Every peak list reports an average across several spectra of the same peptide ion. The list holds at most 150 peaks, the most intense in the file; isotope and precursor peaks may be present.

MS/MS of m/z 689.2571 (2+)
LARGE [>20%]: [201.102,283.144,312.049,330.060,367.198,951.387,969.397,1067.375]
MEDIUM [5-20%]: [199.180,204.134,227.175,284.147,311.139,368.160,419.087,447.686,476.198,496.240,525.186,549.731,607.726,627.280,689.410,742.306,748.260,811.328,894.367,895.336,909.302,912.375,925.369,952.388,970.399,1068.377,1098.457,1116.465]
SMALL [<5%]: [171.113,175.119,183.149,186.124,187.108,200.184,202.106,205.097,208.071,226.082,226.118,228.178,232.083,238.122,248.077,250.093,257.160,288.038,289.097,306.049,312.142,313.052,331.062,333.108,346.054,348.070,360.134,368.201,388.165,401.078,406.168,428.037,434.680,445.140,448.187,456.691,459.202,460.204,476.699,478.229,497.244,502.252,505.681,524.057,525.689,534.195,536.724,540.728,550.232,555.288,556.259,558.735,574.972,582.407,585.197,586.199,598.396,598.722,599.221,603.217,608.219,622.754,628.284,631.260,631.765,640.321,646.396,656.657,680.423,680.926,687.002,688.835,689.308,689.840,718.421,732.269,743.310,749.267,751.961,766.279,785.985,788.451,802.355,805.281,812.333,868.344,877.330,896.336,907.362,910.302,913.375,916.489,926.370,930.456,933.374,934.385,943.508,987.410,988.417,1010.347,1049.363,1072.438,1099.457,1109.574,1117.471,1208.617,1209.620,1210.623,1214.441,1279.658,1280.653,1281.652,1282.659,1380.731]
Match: YFGTS[Phospho]DMEYGK (confident)
Mods: phosphorylation on S5
Calculated monoisotopic mass: 1376.4996 Da
Assigned peaks:
* 186.12 = y2-H2O
* 187.11 = y2-NH3
* 204.13 = y2
* 205.10 = internal FG
* 283.14 = a2
* 284.15 = a2 isotope
* 311.14 = b2
* 312.14 = b2 isotope
* 367.20 = y3
* 368.16 = b3
* 368.20 = y3 isotope
* 406.17 = y7-H3PO4 2+
* 456.69 = y8-H3PO4 2+
* 478.23 = y4-H2O
* 496.24 = y4
* 497.24 = y4 isotope
* 505.68 = y8 2+
* 525.19 = y9-H2O 2+
* 525.69 = y9-H2O 2+ isotope
* 534.20 = y9 2+
* 558.74 = y10-H3PO4 2+
* 598.72 = y10-H2O 2+
* 599.22 = y10-H2O 2+ isotope
* 607.73 = y10 2+
* 608.22 = y10 2+ isotope
* 627.28 = y5
* 628.28 = y5 isotope
* 742.31 = y6
* 743.31 = y6 isotope
* 811.33 = y7-H3PO4
* 812.33 = y7-H3PO4 isotope
* 909.30 = y7
* 910.30 = y7 isotope
* 912.38 = y8-H3PO4
* 913.38 = y8-H3PO4 isotope
* 969.40 = y9-H3PO4
* 970.40 = y9-H3PO4 isotope
* 1010.35 = y8
* 1049.36 = y9-H2O
* 1067.38 = y9
* 1068.38 = y9 isotope
* 1116.47 = y10-H3PO4
* 1117.47 = y10-H3PO4 isotope
* 1214.44 = y10

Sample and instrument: The analysed material came from Escherichia coli. Fragmented using HCD.